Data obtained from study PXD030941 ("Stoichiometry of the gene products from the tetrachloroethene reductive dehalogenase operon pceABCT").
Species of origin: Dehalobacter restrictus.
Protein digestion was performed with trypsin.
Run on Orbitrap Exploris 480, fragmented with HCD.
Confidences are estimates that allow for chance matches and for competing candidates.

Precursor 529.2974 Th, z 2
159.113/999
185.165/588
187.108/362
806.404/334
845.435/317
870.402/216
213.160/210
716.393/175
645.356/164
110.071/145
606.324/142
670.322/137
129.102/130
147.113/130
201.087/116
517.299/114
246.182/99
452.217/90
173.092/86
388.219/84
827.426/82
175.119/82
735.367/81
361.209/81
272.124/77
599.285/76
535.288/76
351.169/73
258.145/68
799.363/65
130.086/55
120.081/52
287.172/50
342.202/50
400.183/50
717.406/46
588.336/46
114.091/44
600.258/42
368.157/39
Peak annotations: 147.113 = y1 +K, 246.182 = y2 +V, 361.209 = y3 +D, 517.299 = y5 +GV, 588.336 = y6 +A, 645.356 = y7 +G, 716.393 = y8 +A, 845.435 = y9 +E, 213.160 = b2 +LV, 342.202 = b3 +E, 129.102 = y1-H2O, 130.086 = y1-NH3, 827.426 = y9-H2O, 185.165 = a2, 272.124 = internal-GVD
Proposed sequence: LVEAGAGVDVK [high]
Modifications: none
Chemical formula: C46H80N12O16
Monoisotopic mass: 1056.5815 Da
Precursor error: -1.2 ppm
Matched intensity: 39%
Bonds covered: 8 of 10
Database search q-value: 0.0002
Protein match: Large ribosomal subunit protein bL12 (rplL, A0A857DH65)
Position in protein: 115-125
Organism: Dehalobacter restrictus